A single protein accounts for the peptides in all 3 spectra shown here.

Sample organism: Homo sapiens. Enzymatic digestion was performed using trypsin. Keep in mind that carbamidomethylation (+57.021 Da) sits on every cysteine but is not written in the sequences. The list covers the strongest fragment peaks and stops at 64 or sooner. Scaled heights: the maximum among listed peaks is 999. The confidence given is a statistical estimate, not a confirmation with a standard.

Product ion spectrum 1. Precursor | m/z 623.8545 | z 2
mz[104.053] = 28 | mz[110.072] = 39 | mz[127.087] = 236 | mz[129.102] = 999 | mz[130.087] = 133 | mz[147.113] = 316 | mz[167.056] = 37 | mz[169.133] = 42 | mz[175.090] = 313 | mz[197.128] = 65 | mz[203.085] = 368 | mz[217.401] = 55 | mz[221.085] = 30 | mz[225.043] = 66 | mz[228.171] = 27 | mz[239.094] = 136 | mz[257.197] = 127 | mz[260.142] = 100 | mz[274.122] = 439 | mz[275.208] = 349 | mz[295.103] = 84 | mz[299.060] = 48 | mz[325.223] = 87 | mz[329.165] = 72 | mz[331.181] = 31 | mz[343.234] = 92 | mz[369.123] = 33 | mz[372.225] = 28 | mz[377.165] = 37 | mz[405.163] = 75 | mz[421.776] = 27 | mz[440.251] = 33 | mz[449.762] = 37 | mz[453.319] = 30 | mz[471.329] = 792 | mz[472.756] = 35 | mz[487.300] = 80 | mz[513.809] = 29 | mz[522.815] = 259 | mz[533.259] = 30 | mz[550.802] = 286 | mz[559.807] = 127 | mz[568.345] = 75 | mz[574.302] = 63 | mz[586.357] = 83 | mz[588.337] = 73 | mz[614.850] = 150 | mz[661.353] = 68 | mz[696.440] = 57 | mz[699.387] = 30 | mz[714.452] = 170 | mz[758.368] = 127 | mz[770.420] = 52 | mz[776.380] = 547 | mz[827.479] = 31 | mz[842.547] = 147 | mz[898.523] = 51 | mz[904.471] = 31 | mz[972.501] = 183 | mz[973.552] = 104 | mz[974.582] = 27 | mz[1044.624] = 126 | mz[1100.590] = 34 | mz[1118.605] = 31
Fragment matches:
- 129.102: y1-H2O
- 471.329: y4
- 776.380: b7
- 274.122: b3
- 203.085: b2
- 275.208: y2
- 147.113: y1
- 175.090: a2
- 550.802: b10++
- 522.815: y9++
- 972.501: b9
- 714.452: y6
- 614.850: p-H2O++
- 842.547: y7
- 130.087: y1-NH3
- 758.368: b7-H2O
- 257.197: y2-H2O
- 1044.624: y9
- 260.142: int MK
- 325.223: int PVK
- 586.357: y5
- 487.300: y8++
- 568.345: y5-H2O
- 405.163: b4
- 588.337: y10++
- 661.353: b6
- 197.128: int PV
- 696.440: y6-H2O
- 169.133: int PV-CO
- 377.165: a4
- 1100.590: b10
- 440.251: int KDPV
- 331.181: b6++
- 453.319: y4-H2O
- 533.259: b5
- 513.809: y9-H2O++
- 372.225: int KKD
- 104.053: Imm-M
- 228.171: int VK
- 421.776: y7++
Suggested sequence: AMAMKKDPVKK
Match confidence: high

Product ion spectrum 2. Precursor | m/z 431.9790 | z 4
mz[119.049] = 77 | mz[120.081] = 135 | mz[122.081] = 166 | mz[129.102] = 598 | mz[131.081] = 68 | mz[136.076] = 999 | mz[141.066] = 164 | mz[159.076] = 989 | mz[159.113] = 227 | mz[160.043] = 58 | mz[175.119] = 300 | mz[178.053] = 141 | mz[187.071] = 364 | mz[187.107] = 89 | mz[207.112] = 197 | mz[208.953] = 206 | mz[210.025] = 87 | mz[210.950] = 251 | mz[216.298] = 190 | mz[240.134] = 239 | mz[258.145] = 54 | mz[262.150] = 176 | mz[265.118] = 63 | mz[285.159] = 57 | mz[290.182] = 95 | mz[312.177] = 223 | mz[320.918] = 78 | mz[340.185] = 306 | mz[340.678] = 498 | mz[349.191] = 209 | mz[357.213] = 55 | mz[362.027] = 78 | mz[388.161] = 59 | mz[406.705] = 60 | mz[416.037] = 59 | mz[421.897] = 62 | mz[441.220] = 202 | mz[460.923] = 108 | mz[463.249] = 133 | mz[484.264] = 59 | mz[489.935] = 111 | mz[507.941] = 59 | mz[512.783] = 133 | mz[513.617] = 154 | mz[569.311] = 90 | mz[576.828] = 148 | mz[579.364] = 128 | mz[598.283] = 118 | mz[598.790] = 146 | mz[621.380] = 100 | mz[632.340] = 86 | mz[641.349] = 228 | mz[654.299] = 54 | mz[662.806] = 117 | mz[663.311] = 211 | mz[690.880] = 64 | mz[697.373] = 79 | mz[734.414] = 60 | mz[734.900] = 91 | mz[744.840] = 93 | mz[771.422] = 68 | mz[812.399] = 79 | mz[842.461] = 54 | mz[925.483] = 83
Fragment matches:
- 159.076: a2
- 340.678: y5-NH3++
- 187.071: b2
- 340.185: y5-H2O++
- 175.119: y1
- 240.134: int EK-H2O
- 641.349: y10++
- 159.113: int SV-CO
- 312.177: y2
- 349.191: y5++
- 441.220: y3
- 513.617: y13+++
- 576.828: y9++
- 463.249: y7++
- 512.783: y8++
- 489.935: y12+++
- 460.923: y11+++
- 569.311: y4
- 187.107: int SV
- 632.340: y10-H2O++
- 925.483: y7
- 697.373: y5
- 812.399: y6
- 690.880: y11++
- 406.705: y6++
- 285.159: y4++
- 357.213: int VEK
- 258.145: int EK
Suggested sequence: DAASVEKVLDQKEHR
Match confidence: high

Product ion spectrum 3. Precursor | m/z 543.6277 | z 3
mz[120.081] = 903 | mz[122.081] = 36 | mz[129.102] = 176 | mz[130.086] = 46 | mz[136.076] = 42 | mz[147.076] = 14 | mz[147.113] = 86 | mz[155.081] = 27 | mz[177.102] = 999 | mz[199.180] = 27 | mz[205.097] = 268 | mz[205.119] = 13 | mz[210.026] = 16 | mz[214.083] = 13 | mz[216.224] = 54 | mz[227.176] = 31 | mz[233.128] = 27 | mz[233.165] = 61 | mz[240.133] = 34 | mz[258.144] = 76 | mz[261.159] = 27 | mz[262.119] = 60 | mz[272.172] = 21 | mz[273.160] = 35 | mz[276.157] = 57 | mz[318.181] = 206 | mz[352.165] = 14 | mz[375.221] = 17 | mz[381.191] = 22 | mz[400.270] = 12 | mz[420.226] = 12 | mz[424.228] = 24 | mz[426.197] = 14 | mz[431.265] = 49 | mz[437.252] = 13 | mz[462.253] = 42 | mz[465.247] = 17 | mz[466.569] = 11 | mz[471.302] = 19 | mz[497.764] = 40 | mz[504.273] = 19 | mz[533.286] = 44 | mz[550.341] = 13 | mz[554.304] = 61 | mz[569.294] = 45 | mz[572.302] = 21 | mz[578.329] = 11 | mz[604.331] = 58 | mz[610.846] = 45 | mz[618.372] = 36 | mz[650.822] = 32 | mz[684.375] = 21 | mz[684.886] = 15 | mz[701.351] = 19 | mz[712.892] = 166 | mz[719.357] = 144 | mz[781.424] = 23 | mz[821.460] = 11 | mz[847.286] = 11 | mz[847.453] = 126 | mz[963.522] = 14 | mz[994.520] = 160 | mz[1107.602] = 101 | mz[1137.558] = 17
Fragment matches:
- 177.102: a2
- 120.081: Imm-F
- 205.097: b2
- 318.181: int GFI
- 129.102: y1-H2O
- 712.892: y13++
- 994.520: y9
- 719.357: y7
- 847.453: y8
- 1107.602: y10
- 147.113: y1
- 258.144: y2-H2O
- 233.165: int FI-CO
- 554.304: y10++
- 262.119: b3
- 604.331: y6
- 276.157: y2
- 431.265: int GFIL
- 130.086: y1-NH3
- 610.846: y11++
- 533.286: y5
- 462.253: y4
- 497.764: y9++
- 227.176: int IL
- 199.180: int IL-CO
- 261.159: int FI
- 424.228: y8++
- 684.375: y12++
- 701.351: y7-H2O
- 504.273: b9-H2O++
- 375.221: y3
- 465.247: int FGFI
- 352.165: int FGF
Suggested sequence: GFGFILFKDAASVEK
Match confidence: high

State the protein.
Heterogeneous nuclear ribonucleoprotein A/B (HNRNPAB, Q99729).

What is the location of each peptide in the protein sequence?
GFGFILFKDAASVEK (111-125), DAASVEKVLDQKEHR (119-133), AMAMKKDPVKK (144-154).

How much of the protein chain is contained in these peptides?
Of the 332 residues in the protein, the peptides cover 34, or 10%.